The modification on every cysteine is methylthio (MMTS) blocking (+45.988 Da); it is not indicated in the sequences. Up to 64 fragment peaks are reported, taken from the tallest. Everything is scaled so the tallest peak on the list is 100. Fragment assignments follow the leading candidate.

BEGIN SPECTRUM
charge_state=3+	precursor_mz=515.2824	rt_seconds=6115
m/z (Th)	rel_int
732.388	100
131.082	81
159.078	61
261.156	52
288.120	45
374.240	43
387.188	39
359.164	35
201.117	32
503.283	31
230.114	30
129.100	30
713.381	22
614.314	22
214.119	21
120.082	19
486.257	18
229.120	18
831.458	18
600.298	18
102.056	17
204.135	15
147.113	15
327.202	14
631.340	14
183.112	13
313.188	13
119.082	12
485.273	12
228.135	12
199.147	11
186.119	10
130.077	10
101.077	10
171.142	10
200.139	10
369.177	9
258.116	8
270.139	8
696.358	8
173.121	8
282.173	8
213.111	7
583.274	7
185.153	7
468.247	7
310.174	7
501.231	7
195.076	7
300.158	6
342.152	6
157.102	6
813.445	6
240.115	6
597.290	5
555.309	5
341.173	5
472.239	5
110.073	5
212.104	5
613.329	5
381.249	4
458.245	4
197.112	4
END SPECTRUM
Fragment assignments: y1 (147.113); y2 (204.135); y3 (261.156); y3^2+ (131.082); y4 (374.240); y5 (503.283); y6 (631.340); y7 (732.388); y8 (831.458); b2 (159.078); b3 (288.120); b4 (387.188); b5 (486.257); b6 (600.298); b7 (713.381); y5-H2O (485.273); y6-H2O (613.329); y6-NH3 (614.314); y8-H2O (813.445); b4-H2O (369.177); b5-H2O (468.247); b6-NH3 (583.274); b7-NH3 (696.358); internal NL-CO (200.139); internal TQ-H2O (212.104); internal VN (214.119); internal NL (228.135); internal EV (229.120); internal TQ (230.114); internal AEV (300.158); internal VVN (313.188); internal VNL (327.202); internal TQEL (472.239); imm(E) (102.056)
Hits:
  SAEVVNLVTQELGGK, probability 0.99
Precursor error: +0.0 ppm
Matched intensity: 72%
Cleavages seen: 13 of 14
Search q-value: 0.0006
Neutral mass: 1542.825 Da

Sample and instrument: Species of origin: Solanum tuberosum. Sample details: material: tuber tissue. The proteins underwent trypsin digestion. Spectrometer: Q Exactive.